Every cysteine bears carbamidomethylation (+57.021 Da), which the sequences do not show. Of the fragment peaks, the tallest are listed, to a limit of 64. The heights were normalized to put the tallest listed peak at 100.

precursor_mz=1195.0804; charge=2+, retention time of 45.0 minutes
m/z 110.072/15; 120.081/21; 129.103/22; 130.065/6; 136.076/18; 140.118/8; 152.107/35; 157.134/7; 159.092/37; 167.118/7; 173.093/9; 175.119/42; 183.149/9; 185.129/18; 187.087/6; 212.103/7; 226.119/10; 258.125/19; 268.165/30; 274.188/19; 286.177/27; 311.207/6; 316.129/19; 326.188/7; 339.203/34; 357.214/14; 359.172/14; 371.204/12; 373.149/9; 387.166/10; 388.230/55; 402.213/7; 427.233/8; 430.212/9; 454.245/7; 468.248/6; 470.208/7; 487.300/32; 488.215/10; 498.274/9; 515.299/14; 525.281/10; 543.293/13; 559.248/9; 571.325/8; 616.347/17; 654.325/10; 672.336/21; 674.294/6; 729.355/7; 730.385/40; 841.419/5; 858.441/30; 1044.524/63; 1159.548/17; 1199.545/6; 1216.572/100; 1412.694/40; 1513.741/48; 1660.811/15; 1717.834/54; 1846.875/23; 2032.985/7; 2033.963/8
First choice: LATAWEGFTK[+68.0262]GDWQNEVNVR
Match probability: 99%
Monoisotopic mass: 2388.1499 Da
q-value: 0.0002
Organism: Escherichia coli
Precursor neutral mass: 2388.146 Da
Peak labels:
m/z 110.072/15 = unknown; 120.081/21 = Imm-F; 129.103/22 = unknown; 130.065/6 = unknown; 136.076/18 = unknown; 140.118/8 = unknown; 152.107/35 = unknown; 157.134/7 = a(2); 159.092/37 = Imm-W; 167.118/7 = b(2)-H2O; 173.093/9 = internal-AT; 175.119/42 = y(1); 183.149/9 = unknown; 185.129/18 = b(2); 187.087/6 = unknown; 212.103/7 = unknown; 226.119/10 = unknown; 258.125/19 = internal-AW; 268.165/30 = b(3)-H2O; 274.188/19 = y(2); 286.177/27 = b(3); 311.207/6 = unknown; 316.129/19 = internal-WE; 326.188/7 = unknown; 339.203/34 = b(4)-H2O; 357.214/14 = b(4); 359.172/14 = internal-TAW; 371.204/12 = y(3)-NH3; 373.149/9 = internal-WEG; 387.166/10 = internal-AWE; 388.230/55 = y(3); 402.213/7 = unknown; 427.233/8 = unknown; 430.212/9 = internal-ATAW; 454.245/7 = unknown; 468.248/6 = unknown; 470.208/7 = unknown; 487.300/32 = y(4); 488.215/10 = internal-TAWE; 498.274/9 = unknown; 515.299/14 = a(5); 525.281/10 = b(5)-H2O; 543.293/13 = b(5); 559.248/9 = unknown; 571.325/8 = unknown; 616.347/17 = y(5); 654.325/10 = b(6)-H2O; 672.336/21 = b(6); 674.294/6 = unknown; 729.355/7 = b(7); 730.385/40 = y(6); 841.419/5 = y(7)-NH3; 858.441/30 = y(7); 1044.524/63 = y(8); 1159.548/17 = y(9); 1199.545/6 = y(10)-NH3; 1216.572/100 = y(10); 1412.694/40 = y(11); 1513.741/48 = y(12); 1660.811/15 = y(13); 1717.834/54 = y(14); 1846.875/23 = y(15); 2032.985/7 = unknown; 2033.963/8 = unknown

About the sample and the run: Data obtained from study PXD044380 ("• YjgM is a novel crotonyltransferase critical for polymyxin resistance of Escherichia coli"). The sample originates from Escherichia coli. Recorded for this sample: material: whole-cell protein; genotype: wild type; extract: crotonyl-lysine peptide enrichment. The proteins underwent trypsin digestion. Which instrument and fragmentation? Q Exactive and HCD.